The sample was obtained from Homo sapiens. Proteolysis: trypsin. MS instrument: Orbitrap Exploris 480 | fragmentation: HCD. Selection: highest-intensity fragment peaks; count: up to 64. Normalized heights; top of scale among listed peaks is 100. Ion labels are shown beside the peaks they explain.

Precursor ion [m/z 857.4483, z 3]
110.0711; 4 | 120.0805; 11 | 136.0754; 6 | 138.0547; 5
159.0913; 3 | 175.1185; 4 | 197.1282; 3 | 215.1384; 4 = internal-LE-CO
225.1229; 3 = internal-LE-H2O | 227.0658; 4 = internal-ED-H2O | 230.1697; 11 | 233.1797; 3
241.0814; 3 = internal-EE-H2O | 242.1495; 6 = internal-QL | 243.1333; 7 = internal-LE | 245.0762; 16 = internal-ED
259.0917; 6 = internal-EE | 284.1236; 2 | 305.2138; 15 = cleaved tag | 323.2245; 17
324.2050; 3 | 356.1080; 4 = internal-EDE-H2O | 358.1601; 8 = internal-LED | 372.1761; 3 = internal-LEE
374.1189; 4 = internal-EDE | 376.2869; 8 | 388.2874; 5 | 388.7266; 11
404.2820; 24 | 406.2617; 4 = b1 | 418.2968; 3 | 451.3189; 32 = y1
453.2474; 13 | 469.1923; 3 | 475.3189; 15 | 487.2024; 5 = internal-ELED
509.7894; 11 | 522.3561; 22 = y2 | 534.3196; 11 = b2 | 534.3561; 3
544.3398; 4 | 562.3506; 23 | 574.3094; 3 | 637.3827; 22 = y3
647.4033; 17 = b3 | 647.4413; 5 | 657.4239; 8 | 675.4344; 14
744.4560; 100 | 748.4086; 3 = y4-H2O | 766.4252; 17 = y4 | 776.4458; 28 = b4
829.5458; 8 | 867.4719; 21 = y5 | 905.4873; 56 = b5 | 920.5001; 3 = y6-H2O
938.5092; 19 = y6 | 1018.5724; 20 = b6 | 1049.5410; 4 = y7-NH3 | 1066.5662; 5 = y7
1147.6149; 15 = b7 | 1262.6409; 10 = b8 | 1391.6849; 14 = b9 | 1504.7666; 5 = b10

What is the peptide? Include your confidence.
[TMTpro]-TQLEELEDELQATEDAK[TMTpro]
Probability: 99%